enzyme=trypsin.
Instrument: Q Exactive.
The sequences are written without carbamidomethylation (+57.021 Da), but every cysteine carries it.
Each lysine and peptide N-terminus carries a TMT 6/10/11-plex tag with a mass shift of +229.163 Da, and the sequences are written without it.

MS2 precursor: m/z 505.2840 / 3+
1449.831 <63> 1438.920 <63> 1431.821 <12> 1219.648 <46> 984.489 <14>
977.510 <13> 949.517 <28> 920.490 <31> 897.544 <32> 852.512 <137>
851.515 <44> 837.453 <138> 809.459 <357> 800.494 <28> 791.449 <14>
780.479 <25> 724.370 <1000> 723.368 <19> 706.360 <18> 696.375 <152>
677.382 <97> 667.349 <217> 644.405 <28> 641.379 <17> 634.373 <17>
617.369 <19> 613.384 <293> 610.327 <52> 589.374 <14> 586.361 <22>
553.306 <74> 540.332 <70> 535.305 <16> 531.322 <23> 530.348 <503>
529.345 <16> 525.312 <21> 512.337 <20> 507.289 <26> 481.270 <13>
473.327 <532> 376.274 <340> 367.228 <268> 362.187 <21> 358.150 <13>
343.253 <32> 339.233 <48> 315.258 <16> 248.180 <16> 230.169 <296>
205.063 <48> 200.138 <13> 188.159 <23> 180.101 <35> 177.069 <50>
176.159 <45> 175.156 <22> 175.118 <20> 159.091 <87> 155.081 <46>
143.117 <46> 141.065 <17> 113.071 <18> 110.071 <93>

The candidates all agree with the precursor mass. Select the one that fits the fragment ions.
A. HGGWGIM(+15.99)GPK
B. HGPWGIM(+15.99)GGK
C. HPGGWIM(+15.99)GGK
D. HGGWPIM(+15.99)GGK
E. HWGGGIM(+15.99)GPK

Select E (HWGGGIM(+15.99)GPK). Matched b and y ions per candidate: 10 for A, 2 for B, 2 for C, 4 for D and 12 for E.

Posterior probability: 99%
Peaks accounted for: {"110.071": "imm H", "155.081": "internal GP", "159.091": "imm W", "177.069": "internal M(+15.99)G-28", "205.063": "internal M(+15.99)G", "230.169": "cleaved tag", "339.233": "a1", "358.150": "internal WGGG", "367.228": "b1", "376.274": "y1", "473.327": "y2", "481.270": "y8(2+)", "512.337": "y3-18", "525.312": "a2", "530.348": "y3", "553.306": "b2", "610.327": "b3", "613.384": "y4-64", "667.349": "b4", "677.382": "y4", "696.375": "a5", "706.360": "b5-18", "724.370": "b5", "809.459": "a6", "837.453": "b6", "920.490": "b7-64", "977.510": "b8-64", "984.489": "b7"}